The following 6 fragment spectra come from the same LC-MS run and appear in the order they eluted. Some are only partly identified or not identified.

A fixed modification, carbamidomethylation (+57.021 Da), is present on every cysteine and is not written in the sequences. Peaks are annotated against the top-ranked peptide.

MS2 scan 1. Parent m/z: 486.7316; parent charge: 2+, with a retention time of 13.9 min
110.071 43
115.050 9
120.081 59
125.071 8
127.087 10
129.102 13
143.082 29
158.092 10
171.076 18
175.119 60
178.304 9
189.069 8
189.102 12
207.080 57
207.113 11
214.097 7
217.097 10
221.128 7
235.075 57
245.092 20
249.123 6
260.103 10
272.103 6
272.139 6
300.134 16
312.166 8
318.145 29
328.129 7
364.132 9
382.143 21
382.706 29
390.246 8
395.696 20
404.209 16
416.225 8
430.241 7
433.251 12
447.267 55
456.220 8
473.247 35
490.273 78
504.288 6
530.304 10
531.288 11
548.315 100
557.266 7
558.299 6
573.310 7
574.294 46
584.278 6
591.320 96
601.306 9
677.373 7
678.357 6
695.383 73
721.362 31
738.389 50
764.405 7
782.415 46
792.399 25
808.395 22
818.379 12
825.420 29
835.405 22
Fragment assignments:
175.119	y1 +R
433.251	y3 +SK(+43.01)
490.273	y4 +G
591.320	y5 +T
738.389	y6 +F
825.420	y7 +S
235.075	b2 +M(+15.99)S
382.143	b3 +F
158.092	y1-NH3
416.225	y3-NH3
473.247	y4-NH3
573.310	y5-H2O
574.294	y5-NH3
721.362	y6-NH3
808.395	y7-NH3
404.209	y7-H2O^2
171.076	b2-CH4SO
318.145	b3-CH4SO
364.132	b3-H2O
207.080	a2
221.128	FT-CO internal
249.123	FT internal
120.081	imm. F
ID: M(+15.99)SFTGSK(+43.01)R [strong]
From protein: Tyrosinase copper-binding domain-containing protein (O3P69_004987, A0AAW0UCQ1) | Residues: 184-191 | Measured neutral mass: 971.449 Da

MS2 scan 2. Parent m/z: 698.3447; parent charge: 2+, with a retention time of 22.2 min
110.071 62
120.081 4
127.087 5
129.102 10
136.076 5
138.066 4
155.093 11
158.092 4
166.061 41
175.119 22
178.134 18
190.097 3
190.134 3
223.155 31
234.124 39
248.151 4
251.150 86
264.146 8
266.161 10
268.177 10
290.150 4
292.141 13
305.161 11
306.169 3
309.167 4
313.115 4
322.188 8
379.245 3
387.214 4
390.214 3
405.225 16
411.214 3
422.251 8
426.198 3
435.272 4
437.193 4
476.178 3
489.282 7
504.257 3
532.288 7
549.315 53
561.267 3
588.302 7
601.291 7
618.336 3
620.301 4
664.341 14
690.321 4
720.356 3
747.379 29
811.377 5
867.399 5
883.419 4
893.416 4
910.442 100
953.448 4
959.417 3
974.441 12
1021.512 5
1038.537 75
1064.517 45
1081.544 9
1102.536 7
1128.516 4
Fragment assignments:
175.119	y1 +R
322.188	y2 +F
435.272	y3 +I
549.315	y4 +N
664.341	y5 +D
811.377	y6 +M(+15.99)
974.441	y7 +Y
251.150	b2 +LH
422.251	b3 +K(+43.01)
158.092	y1-NH3
305.161	y2-NH3
532.288	y4-NH3
747.379	y6-CH4SO
910.442	y7-CH4SO
1081.544	y8-CH4SO
1128.516	y8-NH3
405.225	b3-NH3
223.155	a2
110.071	imm. H
120.081	imm. F
136.076	imm. Y
ID: LHK(+43.01)YM(+15.99)DNIFR [strong]
Measured neutral mass: 1394.675 Da

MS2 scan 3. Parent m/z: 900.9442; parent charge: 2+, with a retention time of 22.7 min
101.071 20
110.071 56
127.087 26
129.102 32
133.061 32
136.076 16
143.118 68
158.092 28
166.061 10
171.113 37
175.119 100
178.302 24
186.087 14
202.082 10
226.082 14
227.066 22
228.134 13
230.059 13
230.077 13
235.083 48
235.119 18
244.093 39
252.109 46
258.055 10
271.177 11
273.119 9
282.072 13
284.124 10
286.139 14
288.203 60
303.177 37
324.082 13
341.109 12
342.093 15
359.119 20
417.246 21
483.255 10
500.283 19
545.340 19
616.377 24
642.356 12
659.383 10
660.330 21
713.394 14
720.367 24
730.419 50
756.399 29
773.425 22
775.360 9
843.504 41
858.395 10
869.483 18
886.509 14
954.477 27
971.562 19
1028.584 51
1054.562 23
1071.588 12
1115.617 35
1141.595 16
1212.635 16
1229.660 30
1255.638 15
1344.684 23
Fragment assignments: nothing assigned
ID: no peptide assigned
Measured neutral mass: 1799.874 Da

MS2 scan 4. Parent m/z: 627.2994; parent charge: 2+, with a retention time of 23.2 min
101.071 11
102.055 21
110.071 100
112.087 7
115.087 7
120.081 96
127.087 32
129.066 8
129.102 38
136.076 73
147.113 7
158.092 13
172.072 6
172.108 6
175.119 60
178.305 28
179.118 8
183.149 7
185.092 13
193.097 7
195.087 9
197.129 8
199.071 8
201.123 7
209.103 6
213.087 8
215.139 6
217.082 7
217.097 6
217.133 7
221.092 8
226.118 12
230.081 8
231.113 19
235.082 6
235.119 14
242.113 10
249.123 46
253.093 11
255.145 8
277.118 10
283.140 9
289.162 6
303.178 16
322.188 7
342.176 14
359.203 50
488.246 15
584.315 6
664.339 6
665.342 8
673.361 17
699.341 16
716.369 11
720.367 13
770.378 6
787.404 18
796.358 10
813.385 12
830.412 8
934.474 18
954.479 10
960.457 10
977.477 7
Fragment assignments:
175.119	y1 +R
359.203	y3 +PS
488.246	y4 +E
716.369	y6 +GK(+43.01)
830.412	y7 +N
977.477	y8 +F
277.118	b2 +EF
158.092	y1-NH3
342.176	y3-NH3
699.341	y6-NH3
813.385	y7-NH3
960.457	y8-NH3
102.055	a1
249.123	a2
112.087	imm. R-NH3
120.081	imm. F
ID: EFFNGK(+43.01)EPSR [moderate]
Measured neutral mass: 1252.584 Da

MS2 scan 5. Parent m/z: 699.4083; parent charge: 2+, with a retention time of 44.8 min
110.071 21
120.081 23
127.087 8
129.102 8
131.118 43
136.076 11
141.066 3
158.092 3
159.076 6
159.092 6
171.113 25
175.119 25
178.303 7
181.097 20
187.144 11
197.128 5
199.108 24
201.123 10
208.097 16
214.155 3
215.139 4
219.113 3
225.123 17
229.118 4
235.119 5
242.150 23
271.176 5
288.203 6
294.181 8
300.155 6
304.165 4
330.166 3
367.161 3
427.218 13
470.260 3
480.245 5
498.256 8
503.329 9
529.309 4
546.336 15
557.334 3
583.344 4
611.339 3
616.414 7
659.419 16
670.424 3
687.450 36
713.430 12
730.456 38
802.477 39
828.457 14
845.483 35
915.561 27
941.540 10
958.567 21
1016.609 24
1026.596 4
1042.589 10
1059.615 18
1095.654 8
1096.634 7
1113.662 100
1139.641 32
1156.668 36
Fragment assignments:
175.119	y1 +R
288.203	y2 +I
546.336	y4 +SK(+43.01)
659.419	y5 +L
730.456	y6 +A
845.483	y7 +D
958.567	y8 +I
1059.615	y9 +T
1156.668	y10 +P
242.150	b2 +LQ
158.092	y1-NH3
271.176	y2-NH3
529.309	y4-NH3
713.430	y6-NH3
828.457	y7-NH3
941.540	y8-NH3
1042.589	y9-NH3
1139.641	y10-NH3
225.123	b2-NH3
214.155	a2
300.155	IDA internal
330.166	TID internal
427.218	PTID internal
498.256	PTIDA internal
611.339	PTIDAL internal
ID: LQPTIDALSK(+43.01)IR [strong]
From protein: Carbonic anhydrase (O3P69_006338, A0AAW0U2T6) | Residues: 606-617 | Measured neutral mass: 1396.802 Da

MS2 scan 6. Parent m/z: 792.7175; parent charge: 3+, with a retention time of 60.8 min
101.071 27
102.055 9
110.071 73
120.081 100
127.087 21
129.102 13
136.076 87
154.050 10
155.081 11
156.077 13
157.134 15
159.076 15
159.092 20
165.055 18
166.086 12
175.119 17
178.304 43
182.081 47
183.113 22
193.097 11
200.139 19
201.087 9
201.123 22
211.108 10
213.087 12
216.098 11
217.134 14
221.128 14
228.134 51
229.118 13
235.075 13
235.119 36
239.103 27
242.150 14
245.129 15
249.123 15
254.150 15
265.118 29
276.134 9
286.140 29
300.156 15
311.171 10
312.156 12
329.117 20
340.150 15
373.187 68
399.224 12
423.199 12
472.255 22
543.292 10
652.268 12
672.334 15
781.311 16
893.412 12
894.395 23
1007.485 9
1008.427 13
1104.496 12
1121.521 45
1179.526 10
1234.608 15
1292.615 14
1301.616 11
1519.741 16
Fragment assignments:
182.081	y1 +Y
329.117	y2 +M(+15.99)
228.134	b2 +IN
893.412	b8
1121.521	b10 +ID
1234.608	b11 +I
1519.741	b14 +LGD
265.118	y2-CH4SO
211.108	b2-NH3
1104.496	b10-NH3
200.139	a2
286.140	GID internal
399.224	GIDI internal
423.199	DHGI internal
101.071	imm. Q
102.055	imm. E
110.071	imm. H
136.076	imm. Y
ID: INIENDHGIDILGDIIQSSM(+15.99)Y [strong]
Measured neutral mass: 2375.131 Da

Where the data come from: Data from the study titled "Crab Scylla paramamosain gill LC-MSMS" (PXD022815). The sample comes from Scylla paramamosain. Label-free proteomics of mud crab gills to study responses to low (5 ppt) and high (33 ppt) salinity compared with 25 ppt control, after 6 hours and 10 days of exposure. Three individuals per group were sampled. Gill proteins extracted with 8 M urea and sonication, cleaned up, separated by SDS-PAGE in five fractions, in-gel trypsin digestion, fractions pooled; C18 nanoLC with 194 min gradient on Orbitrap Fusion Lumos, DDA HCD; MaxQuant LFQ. The proteins underwent trypsin digestion. Mass spectrometer Orbitrap Fusion Lumos, fragmentation HCD.